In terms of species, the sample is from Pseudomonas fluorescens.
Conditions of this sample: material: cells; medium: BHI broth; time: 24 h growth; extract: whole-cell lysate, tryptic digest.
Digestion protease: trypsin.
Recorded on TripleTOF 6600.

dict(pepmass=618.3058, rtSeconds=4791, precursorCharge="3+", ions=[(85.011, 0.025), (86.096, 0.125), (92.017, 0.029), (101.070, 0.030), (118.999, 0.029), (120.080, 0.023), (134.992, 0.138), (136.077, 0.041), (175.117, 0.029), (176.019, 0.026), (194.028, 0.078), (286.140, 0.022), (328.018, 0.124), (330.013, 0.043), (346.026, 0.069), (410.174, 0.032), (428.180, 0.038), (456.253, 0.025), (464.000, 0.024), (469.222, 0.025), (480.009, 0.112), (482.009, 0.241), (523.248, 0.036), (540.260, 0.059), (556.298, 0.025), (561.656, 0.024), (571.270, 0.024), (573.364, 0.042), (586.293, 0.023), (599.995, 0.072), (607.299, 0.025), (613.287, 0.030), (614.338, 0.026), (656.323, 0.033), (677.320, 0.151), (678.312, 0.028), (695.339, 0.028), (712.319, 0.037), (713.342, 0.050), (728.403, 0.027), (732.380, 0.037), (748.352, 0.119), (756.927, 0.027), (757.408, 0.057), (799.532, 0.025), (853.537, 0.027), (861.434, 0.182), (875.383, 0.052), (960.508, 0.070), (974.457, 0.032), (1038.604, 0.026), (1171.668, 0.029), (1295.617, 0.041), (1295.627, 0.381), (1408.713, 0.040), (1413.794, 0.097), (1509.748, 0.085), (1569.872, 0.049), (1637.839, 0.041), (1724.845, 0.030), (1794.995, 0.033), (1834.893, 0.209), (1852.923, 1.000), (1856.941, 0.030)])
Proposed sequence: QSQTIGDYVLAHAYMR (0.99)
Error: +1.0 ppm; Intensity explained: 33%; Precursor neutral mass: 1851.896 Da
Annotated peaks:
175.117,y1+
469.222,y3+
540.260,y4+
677.320,y5+
748.352,y6+
861.434,y7+
960.508,y8+
1295.617,y11+
1408.713,y12+
1509.748,y13+
1724.845,y15+
428.180,b4-NH3+
712.319,b7-H2O+
875.383,b8-H2O+
974.457,b9-H2O+
1295.627,b12-H2O+
101.070,a1+
286.140,internal IGD
86.096,immonium L/I
136.077,immonium Y